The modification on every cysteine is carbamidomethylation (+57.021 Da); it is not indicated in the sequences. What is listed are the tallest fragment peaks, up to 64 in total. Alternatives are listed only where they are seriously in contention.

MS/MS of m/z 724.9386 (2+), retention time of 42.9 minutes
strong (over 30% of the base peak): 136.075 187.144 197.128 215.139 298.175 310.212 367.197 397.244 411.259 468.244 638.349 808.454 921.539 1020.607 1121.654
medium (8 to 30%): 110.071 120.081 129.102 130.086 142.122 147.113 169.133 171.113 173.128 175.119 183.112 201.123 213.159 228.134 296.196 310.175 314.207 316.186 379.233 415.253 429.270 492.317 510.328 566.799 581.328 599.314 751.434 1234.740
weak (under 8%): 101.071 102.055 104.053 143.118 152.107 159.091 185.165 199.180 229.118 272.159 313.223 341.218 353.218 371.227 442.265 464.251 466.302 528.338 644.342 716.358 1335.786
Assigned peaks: 147.113: y1 +K; 310.175: y2 +Y; 367.197: y3 +G; 468.244: y4 +T; 581.328: y5 +L; 638.349: y6 +G; 751.434: y7 +L; 808.454: y8 +G; 921.539: y9 +L; 1020.607: y10 +V; 1121.654: y11 +T; 1234.740: y12 +I; 1335.786: y13 +T; 215.139: b2 +IT; 429.270: b4 +IT; 528.338: b5 +V; 129.102: y1-H2O; 130.086: y1-NH3; 197.128: b2-H2O; 310.212: b3-H2O; 411.259: b4-H2O; 510.328: b5-H2O; 187.144: a2; 143.118: int LG-CO; 171.113: int LG; 173.128: int TV-CO; 183.112: int TV-H2O; 185.165: int VL-CO; 201.123: int TV; 213.159: int VL; 228.134: int GLG; 272.159: int GLT; 296.196: int ITV-H2O; 298.175: int TIT-H2O; 314.207: int ITV; 316.186: int TIT; 341.218: int LGLG; 371.227: int TVLG; 415.253: int TITV; 136.075: Y immonium
Rank 1: ITITVLGLGLTGYK - very high
Mods: none | Elemental formula: C68H117N15O19 | Monoisotopic mass: 1447.8650 Da | Precursor mass error: -1.6 ppm | Bond coverage: 13 of 13 | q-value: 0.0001 | Protein: Arginine decarboxylase (COPRO5265_0657, B5Y8A8) | Position in protein: 325-338 | Observed mass: 1447.863 Da

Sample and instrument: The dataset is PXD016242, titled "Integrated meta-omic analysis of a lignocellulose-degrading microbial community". The sample: organism: SEM1b microbial consortium (Ruminiclostridium thermocellum, Coprothermobacter proteolyticus, Methanothermobacter thermautotrophicus and others); material: cells from culture; medium: spruce cellulose medium; time: 18 h. Digestion protease: trypsin. Tandem mass spectra were obtained on Q Exactive by means of HCD fragmentation.